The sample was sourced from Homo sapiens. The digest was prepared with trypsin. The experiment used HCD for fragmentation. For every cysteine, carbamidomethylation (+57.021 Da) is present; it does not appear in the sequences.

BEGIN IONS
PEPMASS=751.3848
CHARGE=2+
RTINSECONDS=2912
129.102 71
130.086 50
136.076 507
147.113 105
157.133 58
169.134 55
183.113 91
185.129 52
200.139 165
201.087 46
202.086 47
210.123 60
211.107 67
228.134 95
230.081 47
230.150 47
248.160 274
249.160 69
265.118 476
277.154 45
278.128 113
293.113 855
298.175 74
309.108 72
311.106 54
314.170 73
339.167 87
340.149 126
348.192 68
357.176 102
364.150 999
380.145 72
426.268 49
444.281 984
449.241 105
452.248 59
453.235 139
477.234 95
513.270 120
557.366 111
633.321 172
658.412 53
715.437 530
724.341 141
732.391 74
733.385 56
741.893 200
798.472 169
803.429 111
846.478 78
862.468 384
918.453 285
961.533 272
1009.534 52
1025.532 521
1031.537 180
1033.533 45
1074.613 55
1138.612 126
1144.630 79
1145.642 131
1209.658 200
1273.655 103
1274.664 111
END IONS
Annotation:
mz,ion
147.113,y1 +K
248.160,y2 +T
444.281,y4 +PV
557.366,y5 +L
658.412,y6 +T
715.437,y7 +G
862.468,y8 +M(+15.99)
1025.532,y9 +Y
513.270,y9++
1138.612,y10 +L
1209.658,y11 +A
293.113,b2 +YE
364.150,b3 +A
477.234,b4 +L
129.102,y1-H2O
130.086,y1-NH3
230.150,y2-H2O
426.268,y4-H2O
798.472,y8-CH4SO
961.533,y9-CH4SO
1074.613,y10-CH4SO
265.118,a2
449.241,a4
157.133,int AL-CO
185.129,int AL
201.087,int EA
249.160,int LY-CO
277.154,int LY
298.175,int PVT
311.106,int YM(+15.99)
314.170,int EAL
348.192,int ALY
136.076,immonium Y
Candidates:
1) YEALYM(+15.99)GTLPVTK [firm]
Theoretical neutral mass: 1500.7534 Da
Intensity explained: 71%
From protein: Amyloid-beta A4 precursor protein-binding family B member 3 (APBB3, O95704)
Organism: Homo sapiens
Neutral mass: 1500.755 Da
Residues the ladder does not order: Y1-E2, P10-V11